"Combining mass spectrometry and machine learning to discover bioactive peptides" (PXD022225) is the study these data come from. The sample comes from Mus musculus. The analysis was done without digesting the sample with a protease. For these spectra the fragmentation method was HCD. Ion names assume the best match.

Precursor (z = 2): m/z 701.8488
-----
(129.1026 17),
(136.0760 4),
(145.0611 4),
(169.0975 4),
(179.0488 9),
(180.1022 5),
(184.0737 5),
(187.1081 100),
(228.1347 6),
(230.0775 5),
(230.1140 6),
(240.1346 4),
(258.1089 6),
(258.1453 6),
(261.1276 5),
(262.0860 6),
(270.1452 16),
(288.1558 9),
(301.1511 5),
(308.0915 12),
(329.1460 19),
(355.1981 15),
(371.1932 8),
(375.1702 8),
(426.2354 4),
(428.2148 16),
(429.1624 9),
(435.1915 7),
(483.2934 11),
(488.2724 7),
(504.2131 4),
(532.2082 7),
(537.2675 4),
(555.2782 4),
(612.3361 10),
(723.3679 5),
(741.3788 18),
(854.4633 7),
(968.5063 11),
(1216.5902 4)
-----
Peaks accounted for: 187.1081 = y2, 258.1453 = y3, 355.1981 = y4, 483.2934 = y5, 612.3361 = y6, 741.3788 = y7, 371.1932 = y7++, 854.4633 = y8, 968.5063 = y9, 288.1558 = b3, 435.1915 = b4, 1216.5902 = b11, 169.0975 = y2-H2O, 240.1346 = y3-H2O, 723.3679 = y7-H2O, 270.1452 = b3-H2O, 532.2082 = b5-NH3, 228.1347 = internal NL, 261.1276 = internal LM[+15.9949], 262.0860 = internal M[+15.9949]N, 375.1702 = internal LM[+15.9949]N, 426.2354 = internal EKPA, 504.2131 = internal M[+15.9949]NLE
Call: SSLM[+15.9949]NLEEKPAPA
Probability: 99%
PTMs: oxidation on M4
Elemental formula: C59H99N15O22S
Precursor mass error: +1.5 ppm
Matched intensity: 67%
Bonds covered: 9 of 12
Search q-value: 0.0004
Source protein: Apolipoprotein A-II (Apoa2, P09813)
Protein positions: 88-100
Residues the ladder does not order: S1-L3, P12-A13